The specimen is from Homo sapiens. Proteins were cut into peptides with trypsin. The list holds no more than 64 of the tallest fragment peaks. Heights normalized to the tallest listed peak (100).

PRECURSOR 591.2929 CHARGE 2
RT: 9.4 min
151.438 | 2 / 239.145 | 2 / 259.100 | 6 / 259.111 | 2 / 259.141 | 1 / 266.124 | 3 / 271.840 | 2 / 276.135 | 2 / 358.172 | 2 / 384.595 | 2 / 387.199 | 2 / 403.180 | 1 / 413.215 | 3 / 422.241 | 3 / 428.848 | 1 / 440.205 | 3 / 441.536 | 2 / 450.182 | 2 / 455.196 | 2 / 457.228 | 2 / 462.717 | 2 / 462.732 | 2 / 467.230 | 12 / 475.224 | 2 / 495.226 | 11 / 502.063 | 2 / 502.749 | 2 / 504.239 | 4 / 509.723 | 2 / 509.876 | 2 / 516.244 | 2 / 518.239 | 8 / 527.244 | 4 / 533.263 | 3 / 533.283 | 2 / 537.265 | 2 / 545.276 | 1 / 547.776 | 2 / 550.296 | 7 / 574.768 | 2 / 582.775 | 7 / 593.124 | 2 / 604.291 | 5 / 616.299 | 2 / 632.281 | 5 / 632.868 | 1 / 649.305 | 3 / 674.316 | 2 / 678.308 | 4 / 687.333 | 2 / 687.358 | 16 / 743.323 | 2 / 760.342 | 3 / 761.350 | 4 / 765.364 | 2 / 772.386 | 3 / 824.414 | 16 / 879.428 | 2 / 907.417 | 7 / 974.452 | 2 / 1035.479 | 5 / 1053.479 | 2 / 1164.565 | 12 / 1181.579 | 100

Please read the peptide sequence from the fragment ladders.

Precursor (2+) at m/z 591.2929: neutral mass 1180.571 Da.

y series, read from the C-terminus, starting from water plus a proton (19.018):
y? 422.241: +403.223 = an unresolved gap
y? 550.296: +128.055 = Q
y? 687.358: +137.062 = H
y? 824.414: +137.056 = H
Final y -> MH+: 357.16 = an unresolved gap

b fragments, read from the N-terminus, starting with one proton (1.007):
b? 259.100: +258.093 = perhaps E + E
b? 358.172: +99.072 = V
b? 495.226: +137.054 = H
b? 632.281: +137.055 = H
b? 760.342: +128.061 = Q
b? 907.417: +147.075 = F
b? 1035.479: +128.062 = Q
Subtract the last b ion from the whole peptide (MH+, less water): 128.09 = K

From these steps alone: <gap 258.093>VHHQFQK.

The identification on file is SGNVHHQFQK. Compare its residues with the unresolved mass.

258.093: SGN, 258.096 by calculation
Total: 1180.574 Da calculated, 1180.571 Da from the precursor.

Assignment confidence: 99%
Matched peaks:
259.100 b3
358.172 b4
403.180 internal HHQ
422.241 y3
495.226 b5
509.723 b9-17^2
518.239 b9^2
533.263 y4-17
547.776 y9^2
550.296 y4
582.775 precursor-17^2
604.291 a6
632.281 b6
687.358 y5
743.323 b7-17
760.342 b7
824.414 y6
907.417 b8
1035.479 b9
1181.579 precursor